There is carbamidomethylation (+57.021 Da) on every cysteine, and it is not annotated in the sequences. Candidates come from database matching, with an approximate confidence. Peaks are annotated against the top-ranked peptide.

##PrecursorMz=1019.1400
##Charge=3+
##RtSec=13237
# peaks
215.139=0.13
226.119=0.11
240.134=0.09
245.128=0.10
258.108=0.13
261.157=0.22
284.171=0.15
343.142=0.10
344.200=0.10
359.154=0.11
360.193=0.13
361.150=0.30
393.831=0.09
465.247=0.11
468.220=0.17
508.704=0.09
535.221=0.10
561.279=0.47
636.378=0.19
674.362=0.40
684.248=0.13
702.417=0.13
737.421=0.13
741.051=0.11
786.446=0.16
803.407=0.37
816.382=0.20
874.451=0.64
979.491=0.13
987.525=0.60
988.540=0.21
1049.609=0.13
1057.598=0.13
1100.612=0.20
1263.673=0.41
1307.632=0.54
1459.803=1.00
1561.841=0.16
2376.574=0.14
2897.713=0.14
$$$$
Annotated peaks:
m/z 284.171: y2 +HK
m/z 561.279: y5 +GYG
m/z 674.362: y6 +L
m/z 803.407: y7 +E
m/z 874.451: y8 +A
m/z 987.525: y9 +L
m/z 1100.612: y10 +L
m/z 1263.673: y11 +Y
m/z 1459.803: y13 +PV
m/z 361.150: b3 +MTQ
m/z 684.248: b5 +CY
m/z 343.142: b3-H2O
m/z 258.108: internal-QE
m/z 359.154: internal-QET
m/z 360.193: internal-PVY
ID: MTQCYFEGGYQETPVYLLAELGYGHK via the M+1 peak (fairly high, 85%)
Elemental formula: C139H200N32O42S2
Monoisotopic mass: 3053.3939 Da
Matched intensity: 57%
Bond coverage: 11 of 25
Source protein: 5-oxoprolinase (OPLAH, O14841)
Observed mass: 3054.398 Da (M+1 peak)
Order not fixed by the main ion series: M1-Q3, C4-Y5, F6-T13, P14-V15, G22-G24, H25-K26

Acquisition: The sample originates from Homo sapiens. Conditions of this sample: material: colon mucosa biopsy (sigmoid); clinical group: ulcerative colitis (non-inflamed tissue); method: nanoLC C18, Q Exactive Plus, positive DDA, label-free. Protein digestion was performed with trypsin. Fragment ions were generated by HCD.